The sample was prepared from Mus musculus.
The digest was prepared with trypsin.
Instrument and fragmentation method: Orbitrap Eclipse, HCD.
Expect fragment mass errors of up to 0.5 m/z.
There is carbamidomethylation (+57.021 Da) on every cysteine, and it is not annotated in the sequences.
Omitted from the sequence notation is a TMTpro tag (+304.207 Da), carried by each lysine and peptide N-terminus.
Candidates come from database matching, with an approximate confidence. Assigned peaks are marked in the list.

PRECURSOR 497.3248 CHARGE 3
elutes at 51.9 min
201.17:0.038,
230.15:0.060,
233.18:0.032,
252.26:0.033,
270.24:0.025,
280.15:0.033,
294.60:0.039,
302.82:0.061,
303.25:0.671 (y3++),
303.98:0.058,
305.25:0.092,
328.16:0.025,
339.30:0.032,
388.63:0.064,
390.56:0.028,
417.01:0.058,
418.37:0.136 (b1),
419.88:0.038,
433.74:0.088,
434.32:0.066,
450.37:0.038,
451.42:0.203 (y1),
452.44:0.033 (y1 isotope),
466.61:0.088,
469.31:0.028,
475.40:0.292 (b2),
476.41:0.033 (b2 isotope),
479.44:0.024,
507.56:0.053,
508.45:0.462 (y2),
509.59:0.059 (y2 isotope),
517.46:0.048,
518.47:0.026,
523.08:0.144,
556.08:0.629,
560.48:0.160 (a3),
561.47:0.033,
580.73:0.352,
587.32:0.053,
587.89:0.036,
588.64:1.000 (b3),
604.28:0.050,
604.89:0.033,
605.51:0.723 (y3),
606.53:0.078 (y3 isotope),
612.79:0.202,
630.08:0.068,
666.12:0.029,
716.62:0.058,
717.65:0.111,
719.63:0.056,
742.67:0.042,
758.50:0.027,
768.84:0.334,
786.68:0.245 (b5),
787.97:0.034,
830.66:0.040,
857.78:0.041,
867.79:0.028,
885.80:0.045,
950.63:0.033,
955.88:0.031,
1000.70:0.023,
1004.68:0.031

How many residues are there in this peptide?
The peptide is 9 residues long.

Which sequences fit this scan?
LGIPTVPGK
Match probability: 99%

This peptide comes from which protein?
PRKCA-binding protein (Pick1, Q62083), residues 14 to 22; the same sequence is also encoded elsewhere (other genes: 1).

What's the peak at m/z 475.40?
m/z 475.40: b2, the first 2 residues (LG), charge 1+.

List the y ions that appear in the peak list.
y1, y2 and y3.

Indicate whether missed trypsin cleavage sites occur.
No missed cleavages.